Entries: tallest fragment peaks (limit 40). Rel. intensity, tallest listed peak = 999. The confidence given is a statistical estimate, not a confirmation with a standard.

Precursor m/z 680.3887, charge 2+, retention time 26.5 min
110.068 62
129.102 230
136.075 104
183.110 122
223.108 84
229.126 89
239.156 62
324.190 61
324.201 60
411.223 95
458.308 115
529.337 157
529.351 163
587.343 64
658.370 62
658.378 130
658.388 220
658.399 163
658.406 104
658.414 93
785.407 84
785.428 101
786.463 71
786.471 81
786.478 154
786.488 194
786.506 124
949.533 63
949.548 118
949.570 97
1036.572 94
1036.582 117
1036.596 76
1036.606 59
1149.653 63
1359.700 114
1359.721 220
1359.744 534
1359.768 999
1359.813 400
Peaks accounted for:
| m/z | ion |
|---|---|
| 136.075 | Imm-Y |
| 183.110 | a2 |
| 229.126 | y2-NH3 |
| 324.190 | b3 |
| 411.223 | b4 |
| 458.308 | y4 |
| 529.351 | y5 |
| 658.388 | y6 |
| 786.488 | y7 |
| 949.548 | y8 |
| 1036.582 | y9 |
| 1149.653 | y10 |
| 1359.768 | precursor |
Leading candidate: [Gln->pyro-Glu]-QVLSYKEAVLRA (99%)
Modifications: cyclisation to pyroglutamate on the N-terminus
Elemental formula: C62H102N16O18
Error: +5.2 ppm
Share of listed intensity explained: 41%
Bonds covered: 7 of 11
Organism: Homo sapiens
Residues the ladder does not order: Q1-V2, V9-A12

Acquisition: Sample source (organism): Homo sapiens. Sample conditions: run type: fraction series; strain: IHW09100; material: HLA-homozygous B lymphoblastoid cells; medium: RPMI with 15% fetal bovine serum and sodium pyruvate; extract: HLA-DQ-bound peptides (SPVL3 antibody affinity eluate); fraction: RP-HPLC fraction 22. Digestion protocol: none (no protease). MS/MS acquired on TripleTOF 5600.